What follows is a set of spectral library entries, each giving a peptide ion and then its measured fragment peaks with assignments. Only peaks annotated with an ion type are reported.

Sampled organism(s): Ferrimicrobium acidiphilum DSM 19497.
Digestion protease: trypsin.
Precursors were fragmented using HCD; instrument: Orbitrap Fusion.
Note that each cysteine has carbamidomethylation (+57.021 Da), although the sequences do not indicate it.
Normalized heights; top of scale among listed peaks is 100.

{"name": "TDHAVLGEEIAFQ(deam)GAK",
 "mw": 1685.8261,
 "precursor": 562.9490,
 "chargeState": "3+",
 "peaks": [[147.113, 11, "y(1)"], [187.072, 10, "int GE"], [275.170, 15, "y(3)"], [404.214, 12, "y(4)"], [524.248, 33, "b(5)"], [551.287, 52, "y(5)"], [622.321, 100, "y(6)"], [637.334, 22, "b(6)"], [735.406, 35, "y(7)"], [795.400, 12, "a(8)"], [823.397, 24, "b(8)"], [952.438, 48, "b(9)"]]}
Reliability: high, 99%